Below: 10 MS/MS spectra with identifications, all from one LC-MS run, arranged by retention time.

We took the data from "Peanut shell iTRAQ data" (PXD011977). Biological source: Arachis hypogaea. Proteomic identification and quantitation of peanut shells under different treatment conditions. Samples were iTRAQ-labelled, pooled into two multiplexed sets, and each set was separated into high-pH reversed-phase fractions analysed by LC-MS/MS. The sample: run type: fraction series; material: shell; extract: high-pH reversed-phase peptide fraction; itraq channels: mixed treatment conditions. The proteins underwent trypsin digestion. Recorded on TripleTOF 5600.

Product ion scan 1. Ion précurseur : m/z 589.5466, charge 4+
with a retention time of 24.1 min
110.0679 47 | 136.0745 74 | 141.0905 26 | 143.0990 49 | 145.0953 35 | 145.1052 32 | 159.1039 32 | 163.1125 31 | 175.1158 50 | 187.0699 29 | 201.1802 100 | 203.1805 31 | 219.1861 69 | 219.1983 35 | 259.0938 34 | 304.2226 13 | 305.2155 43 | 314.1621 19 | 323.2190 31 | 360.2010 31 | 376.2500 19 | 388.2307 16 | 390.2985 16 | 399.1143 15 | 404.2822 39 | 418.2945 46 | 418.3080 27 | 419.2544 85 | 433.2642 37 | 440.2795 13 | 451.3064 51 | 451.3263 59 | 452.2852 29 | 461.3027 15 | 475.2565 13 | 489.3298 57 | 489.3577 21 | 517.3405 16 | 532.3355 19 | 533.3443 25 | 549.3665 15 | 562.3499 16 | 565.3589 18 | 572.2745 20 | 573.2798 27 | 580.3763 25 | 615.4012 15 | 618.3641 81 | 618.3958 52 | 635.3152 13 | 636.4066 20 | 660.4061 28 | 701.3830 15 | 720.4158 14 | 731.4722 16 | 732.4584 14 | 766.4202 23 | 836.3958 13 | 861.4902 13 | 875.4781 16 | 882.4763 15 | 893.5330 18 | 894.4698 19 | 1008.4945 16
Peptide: (+304.21)-LAELAEDGDNEGAGEEK(+304.21)
Confidence in the match: highly likely
PTMs: an iTRAQ 8-plex tag on the N-terminus and an iTRAQ 8-plex tag on K17
Chemical formula: C84[13C]14H159N25[15N]2O39
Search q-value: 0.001
Marked peaks: {"618.36": "b3", "451.33": "y1", "489.33": "b2", "418.29": "b1", "766.42": "y4", "894.47": "y6", "390.30": "a1", "731.47": "b4", "562.35": "y2-18"}

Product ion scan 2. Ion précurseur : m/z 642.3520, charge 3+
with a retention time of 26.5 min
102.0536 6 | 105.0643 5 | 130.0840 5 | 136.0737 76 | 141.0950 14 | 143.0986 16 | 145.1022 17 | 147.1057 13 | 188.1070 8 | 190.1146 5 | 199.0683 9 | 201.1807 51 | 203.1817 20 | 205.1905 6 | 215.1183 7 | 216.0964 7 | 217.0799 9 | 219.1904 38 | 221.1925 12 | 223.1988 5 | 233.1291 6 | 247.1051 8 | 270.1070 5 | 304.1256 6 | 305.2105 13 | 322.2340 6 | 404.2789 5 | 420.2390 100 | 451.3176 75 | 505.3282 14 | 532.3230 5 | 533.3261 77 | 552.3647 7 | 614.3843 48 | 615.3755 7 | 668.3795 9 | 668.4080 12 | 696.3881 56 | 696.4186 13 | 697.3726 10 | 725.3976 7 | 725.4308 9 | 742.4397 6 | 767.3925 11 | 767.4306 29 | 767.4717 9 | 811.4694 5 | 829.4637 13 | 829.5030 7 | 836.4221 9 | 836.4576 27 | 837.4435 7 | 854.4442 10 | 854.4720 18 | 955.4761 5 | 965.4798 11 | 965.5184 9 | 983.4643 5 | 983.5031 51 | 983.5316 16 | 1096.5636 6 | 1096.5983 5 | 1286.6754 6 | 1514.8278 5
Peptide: (+304.21)-DLYASELSQYK(+304.21)
Confidence in the match: almost certain
PTMs: an iTRAQ 8-plex tag on the N-terminus and an iTRAQ 8-plex tag on K11
Chemical formula: C73[13C]14H137N19[15N]2O27
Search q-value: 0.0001
Marked peaks: {"420.24": "b1", "533.33": "b2", "136.07": "imm(Y)", "451.32": "y1", "696.39": "b3", "983.50": "b6", "614.38": "y2", "767.43": "b4", "836.46": "b5-18", "505.33": "a2", "829.46": "y4", "305.21": "tag ion", "965.48": "b6-18", "854.44": "b5", "216.10": "internal SQ", "742.44": "y3", "102.05": "imm(E)", "811.47": "y4-18", "1096.60": "b7"}

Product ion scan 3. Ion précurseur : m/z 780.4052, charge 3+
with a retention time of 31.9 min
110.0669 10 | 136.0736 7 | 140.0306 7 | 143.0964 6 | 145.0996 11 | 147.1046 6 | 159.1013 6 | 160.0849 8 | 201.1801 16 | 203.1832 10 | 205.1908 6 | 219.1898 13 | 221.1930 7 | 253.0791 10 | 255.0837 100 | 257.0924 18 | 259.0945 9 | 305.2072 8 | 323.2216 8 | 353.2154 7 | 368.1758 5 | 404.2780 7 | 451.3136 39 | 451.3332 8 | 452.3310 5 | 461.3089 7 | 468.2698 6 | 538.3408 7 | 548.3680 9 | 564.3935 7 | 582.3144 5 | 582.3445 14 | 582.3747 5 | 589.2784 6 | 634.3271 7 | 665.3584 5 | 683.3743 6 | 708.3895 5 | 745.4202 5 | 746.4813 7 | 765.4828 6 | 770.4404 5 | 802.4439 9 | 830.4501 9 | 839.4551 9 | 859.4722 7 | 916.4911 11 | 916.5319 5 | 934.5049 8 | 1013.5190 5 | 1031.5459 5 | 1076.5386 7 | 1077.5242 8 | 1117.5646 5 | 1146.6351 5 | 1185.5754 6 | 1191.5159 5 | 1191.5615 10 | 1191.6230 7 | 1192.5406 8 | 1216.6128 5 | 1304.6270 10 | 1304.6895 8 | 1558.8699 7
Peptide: (+304.21)-YNTFNSATELENSIK(+304.21)
Confidence in the match: almost certain
PTMs: an iTRAQ 8-plex tag on the N-terminus and an iTRAQ 8-plex tag on K15
Chemical formula: C89[13C]14H163N25[15N]2O34
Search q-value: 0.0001
Marked peaks: {"451.31": "y1", "830.45": "b4", "136.07": "imm(Y)", "564.39": "y2", "468.27": "b1", "765.48": "y4", "683.37": "b3", "1185.58": "b8-18", "665.36": "b3-18", "1013.52": "b6-18", "582.31": "b2"}

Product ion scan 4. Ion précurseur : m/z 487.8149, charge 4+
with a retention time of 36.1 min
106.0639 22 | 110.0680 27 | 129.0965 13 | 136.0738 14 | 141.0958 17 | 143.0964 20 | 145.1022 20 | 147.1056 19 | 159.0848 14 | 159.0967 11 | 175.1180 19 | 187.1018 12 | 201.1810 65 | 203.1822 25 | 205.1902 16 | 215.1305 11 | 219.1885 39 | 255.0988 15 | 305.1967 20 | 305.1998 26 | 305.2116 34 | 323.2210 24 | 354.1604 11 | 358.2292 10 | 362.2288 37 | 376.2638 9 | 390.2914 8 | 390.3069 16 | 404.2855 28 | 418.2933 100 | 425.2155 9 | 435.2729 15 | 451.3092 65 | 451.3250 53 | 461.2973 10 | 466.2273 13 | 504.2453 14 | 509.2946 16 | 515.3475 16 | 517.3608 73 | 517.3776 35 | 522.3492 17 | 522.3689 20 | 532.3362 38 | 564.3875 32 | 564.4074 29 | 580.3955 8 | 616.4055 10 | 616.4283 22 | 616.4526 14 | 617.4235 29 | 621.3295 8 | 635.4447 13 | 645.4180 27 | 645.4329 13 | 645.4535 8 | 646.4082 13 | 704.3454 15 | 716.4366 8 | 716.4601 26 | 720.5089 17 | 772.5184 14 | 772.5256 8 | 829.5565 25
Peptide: (+304.21)-IVVVGAGSAGLGVLK(+304.21)
Confidence in the match: highly likely
PTMs: an iTRAQ 8-plex tag on the N-terminus and an iTRAQ 8-plex tag on K15
Chemical formula: C75[13C]14H158N22[15N]2O23
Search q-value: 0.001
Marked peaks: {"418.29": "b1", "517.36": "b2", "451.33": "y1", "305.21": "tag ion", "564.41": "y2", "616.43": "b3", "390.31": "a1", "772.53": "b5", "716.44": "y13^2", "645.45": "y3-18"}

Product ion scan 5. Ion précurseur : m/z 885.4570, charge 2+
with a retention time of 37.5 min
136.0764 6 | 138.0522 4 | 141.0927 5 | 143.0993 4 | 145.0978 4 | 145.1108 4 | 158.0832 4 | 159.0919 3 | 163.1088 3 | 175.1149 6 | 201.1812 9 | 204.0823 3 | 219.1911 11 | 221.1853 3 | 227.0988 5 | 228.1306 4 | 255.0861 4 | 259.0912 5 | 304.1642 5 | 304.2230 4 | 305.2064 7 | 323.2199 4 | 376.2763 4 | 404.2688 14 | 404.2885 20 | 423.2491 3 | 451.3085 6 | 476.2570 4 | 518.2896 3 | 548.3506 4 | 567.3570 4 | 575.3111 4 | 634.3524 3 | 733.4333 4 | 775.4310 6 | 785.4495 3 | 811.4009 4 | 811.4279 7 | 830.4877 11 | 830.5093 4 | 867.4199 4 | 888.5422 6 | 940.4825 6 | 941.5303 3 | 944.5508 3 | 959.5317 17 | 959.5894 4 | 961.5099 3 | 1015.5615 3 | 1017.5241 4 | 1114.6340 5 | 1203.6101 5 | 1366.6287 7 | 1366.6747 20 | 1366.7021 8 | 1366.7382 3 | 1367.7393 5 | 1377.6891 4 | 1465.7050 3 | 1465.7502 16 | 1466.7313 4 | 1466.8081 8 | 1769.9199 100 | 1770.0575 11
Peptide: (+304.21)-VYEDEPVLQAFR
Confidence in the match: highly likely
PTMs: an iTRAQ 8-plex tag on the N-terminus
Chemical formula: C74[13C]7H124N19[15N]O24
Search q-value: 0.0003
Marked peaks: {"404.29": "b1", "1366.67": "y11", "959.53": "y8", "830.49": "y7", "136.08": "imm(Y)", "1203.61": "y10", "811.40": "b4", "733.43": "y6", "941.53": "y8-18"}

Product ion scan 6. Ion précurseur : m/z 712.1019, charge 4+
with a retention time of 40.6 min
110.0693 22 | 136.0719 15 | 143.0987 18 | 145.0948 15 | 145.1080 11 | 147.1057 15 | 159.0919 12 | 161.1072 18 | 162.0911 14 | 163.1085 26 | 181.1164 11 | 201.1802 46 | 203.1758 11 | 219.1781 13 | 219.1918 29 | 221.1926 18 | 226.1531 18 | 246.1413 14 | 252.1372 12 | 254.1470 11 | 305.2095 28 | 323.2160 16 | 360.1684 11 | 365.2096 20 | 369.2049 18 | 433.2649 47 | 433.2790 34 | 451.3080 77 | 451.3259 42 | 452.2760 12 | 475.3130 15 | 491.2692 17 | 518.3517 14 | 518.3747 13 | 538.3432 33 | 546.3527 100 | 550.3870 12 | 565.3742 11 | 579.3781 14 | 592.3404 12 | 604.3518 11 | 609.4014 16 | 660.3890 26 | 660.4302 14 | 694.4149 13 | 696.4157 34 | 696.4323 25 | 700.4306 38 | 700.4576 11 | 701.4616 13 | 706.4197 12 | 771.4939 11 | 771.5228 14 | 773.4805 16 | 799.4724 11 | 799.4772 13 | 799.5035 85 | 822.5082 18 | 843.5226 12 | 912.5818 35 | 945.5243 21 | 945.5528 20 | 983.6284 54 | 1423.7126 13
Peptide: (+304.21)-GLAGGLNGLNSSAMIDGGDFDGAK(+304.21)
Confidence in the match: highly likely
PTMs: an iTRAQ 8-plex tag on the N-terminus and an iTRAQ 8-plex tag on K24
Chemical formula: C107[13C]14H197N33[15N]2O41S
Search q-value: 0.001
Marked peaks: {"546.35": "b3", "451.33": "y1", "305.21": "tag ion", "660.39": "b5", "773.48": "b6", "475.31": "b2", "518.35": "a3", "579.38": "y3", "694.41": "y4"}

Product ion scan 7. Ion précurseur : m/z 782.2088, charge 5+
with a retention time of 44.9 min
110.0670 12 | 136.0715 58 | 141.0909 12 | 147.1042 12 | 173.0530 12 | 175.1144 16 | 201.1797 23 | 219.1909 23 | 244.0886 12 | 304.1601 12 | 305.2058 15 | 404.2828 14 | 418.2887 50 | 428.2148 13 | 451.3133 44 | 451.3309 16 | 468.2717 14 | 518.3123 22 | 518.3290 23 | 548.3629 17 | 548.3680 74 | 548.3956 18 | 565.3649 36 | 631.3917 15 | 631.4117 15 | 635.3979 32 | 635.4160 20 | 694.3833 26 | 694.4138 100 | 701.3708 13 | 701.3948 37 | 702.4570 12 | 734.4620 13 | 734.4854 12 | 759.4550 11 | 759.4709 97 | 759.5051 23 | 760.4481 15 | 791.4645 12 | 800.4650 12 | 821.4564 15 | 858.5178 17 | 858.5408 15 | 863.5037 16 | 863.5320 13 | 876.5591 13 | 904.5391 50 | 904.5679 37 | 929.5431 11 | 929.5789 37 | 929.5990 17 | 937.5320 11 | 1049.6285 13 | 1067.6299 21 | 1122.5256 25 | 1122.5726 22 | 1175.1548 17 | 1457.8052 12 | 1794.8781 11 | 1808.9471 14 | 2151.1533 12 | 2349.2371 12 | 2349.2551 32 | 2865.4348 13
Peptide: (+304.21)-VNLAGVAIGDGATDPTTQILTHANTAYHVGLINER
Confidence in the match: highly likely
PTMs: an iTRAQ 8-plex tag on the N-terminus
Chemical formula: C163[13C]7H276N49[15N]O55
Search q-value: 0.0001
Marked peaks: {"759.47": "b5", "929.58": "b7", "701.39": "y6", "518.33": "b2", "858.54": "b6", "631.41": "b3", "1808.95": "y16", "404.28": "b1", "428.21": "internal PTTQ", "2865.43": "y27", "304.16": "y2", "702.46": "b4", "2349.24": "y21", "2151.15": "y19", "800.47": "y7", "937.53": "y8"}

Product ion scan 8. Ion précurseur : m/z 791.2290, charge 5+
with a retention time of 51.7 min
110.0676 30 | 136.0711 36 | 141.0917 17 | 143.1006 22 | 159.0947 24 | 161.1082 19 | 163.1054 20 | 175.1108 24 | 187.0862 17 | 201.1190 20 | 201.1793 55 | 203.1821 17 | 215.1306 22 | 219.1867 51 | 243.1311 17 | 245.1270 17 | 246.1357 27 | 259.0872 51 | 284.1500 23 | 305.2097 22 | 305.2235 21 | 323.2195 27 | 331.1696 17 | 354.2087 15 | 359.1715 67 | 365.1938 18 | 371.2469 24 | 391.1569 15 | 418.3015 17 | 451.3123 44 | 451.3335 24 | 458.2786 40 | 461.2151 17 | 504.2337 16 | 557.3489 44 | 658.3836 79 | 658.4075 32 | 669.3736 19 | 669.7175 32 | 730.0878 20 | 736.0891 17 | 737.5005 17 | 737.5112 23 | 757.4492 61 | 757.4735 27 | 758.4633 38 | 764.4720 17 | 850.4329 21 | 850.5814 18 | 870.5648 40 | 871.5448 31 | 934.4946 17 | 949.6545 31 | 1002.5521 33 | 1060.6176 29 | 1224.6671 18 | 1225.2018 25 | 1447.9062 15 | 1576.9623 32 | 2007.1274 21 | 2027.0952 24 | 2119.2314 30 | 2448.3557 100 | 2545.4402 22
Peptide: (+304.21)-K(+304.21)LVLSSPNEYHEISLEPFNFELVTVSPVR
Confidence in the match: almost certain
PTMs: an iTRAQ 8-plex tag on the N-terminus and an iTRAQ 8-plex tag on K1
Chemical formula: C168[13C]14H287N43[15N]2O52
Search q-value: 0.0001
Marked peaks: {"2448.36": "b16", "658.38": "y6", "359.17": "internal PFN", "757.45": "y7", "557.35": "y5", "458.28": "y4", "1576.96": "b9", "949.65": "b3", "2119.23": "b13", "371.25": "y3", "737.51": "b1", "305.21": "tag ion", "2545.44": "b17", "669.37": "b12^3", "850.58": "b2", "1224.67": "b16^2", "736.09": "b14^3", "1447.91": "b8", "354.21": "y3-17"}

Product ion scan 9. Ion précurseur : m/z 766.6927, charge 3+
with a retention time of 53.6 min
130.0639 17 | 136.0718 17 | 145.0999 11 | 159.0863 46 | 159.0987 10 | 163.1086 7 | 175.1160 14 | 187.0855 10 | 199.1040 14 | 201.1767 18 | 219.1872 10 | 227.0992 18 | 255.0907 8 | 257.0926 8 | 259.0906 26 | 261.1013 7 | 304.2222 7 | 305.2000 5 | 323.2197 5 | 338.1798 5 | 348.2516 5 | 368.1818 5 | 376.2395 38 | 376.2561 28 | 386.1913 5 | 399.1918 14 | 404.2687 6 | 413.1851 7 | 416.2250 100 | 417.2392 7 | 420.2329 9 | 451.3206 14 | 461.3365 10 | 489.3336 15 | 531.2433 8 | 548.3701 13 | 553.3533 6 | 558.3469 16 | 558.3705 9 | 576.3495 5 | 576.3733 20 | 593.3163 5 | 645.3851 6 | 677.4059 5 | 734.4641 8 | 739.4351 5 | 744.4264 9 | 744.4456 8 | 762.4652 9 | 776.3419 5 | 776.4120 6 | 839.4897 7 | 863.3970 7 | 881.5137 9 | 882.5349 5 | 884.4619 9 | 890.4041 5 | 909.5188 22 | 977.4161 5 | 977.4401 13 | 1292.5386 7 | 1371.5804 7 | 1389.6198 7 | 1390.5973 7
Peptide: (+304.21)-ALSWFPEWSNNMDPSGR
Confidence in the match: almost certain
PTMs: an iTRAQ 8-plex tag on the N-terminus
Chemical formula: C96[13C]7H148N27[15N]O30S
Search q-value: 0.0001
Marked peaks: {"416.23": "y4", "376.26": "b1", "909.52": "b5", "576.37": "b3", "558.35": "b3-18", "489.33": "b2", "399.19": "y4-17", "175.12": "y1", "548.37": "a3", "461.34": "a2", "744.43": "b4-18", "531.24": "y5", "413.19": "internal PEW", "1292.54": "y11", "1389.62": "y12", "1371.58": "y12-18", "348.25": "a1", "977.42": "y9", "776.34": "y7"}

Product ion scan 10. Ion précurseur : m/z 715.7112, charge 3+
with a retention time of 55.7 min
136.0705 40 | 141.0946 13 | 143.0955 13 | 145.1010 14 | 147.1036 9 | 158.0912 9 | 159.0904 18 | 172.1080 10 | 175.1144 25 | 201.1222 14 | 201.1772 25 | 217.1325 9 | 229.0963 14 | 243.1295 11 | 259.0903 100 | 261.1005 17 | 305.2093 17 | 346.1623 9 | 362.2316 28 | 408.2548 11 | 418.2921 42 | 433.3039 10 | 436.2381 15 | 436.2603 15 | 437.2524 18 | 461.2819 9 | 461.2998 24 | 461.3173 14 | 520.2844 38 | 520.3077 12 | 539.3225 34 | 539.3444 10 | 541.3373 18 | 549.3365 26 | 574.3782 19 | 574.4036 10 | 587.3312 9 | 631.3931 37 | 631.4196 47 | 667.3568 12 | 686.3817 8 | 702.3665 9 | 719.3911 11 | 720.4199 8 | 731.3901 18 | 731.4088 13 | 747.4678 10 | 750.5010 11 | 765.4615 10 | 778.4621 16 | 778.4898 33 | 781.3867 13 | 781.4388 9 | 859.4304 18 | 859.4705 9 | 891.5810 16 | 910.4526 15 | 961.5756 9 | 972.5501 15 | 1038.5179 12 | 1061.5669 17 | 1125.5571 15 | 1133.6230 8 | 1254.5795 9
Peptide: (+304.21)-GVLGFLESQENFPFTR
Confidence in the match: almost certain
PTMs: an iTRAQ 8-plex tag on the N-terminus
Chemical formula: C92[13C]7H149N24[15N]O28
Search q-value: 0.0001
Marked peaks: {"631.42": "b4", "520.28": "y4", "778.49": "b5", "362.23": "b1", "461.30": "b2", "574.38": "b3", "910.45": "y7", "781.39": "y6", "667.36": "y5", "1038.52": "y8", "433.30": "a2", "158.09": "y1-17", "1254.58": "y10"}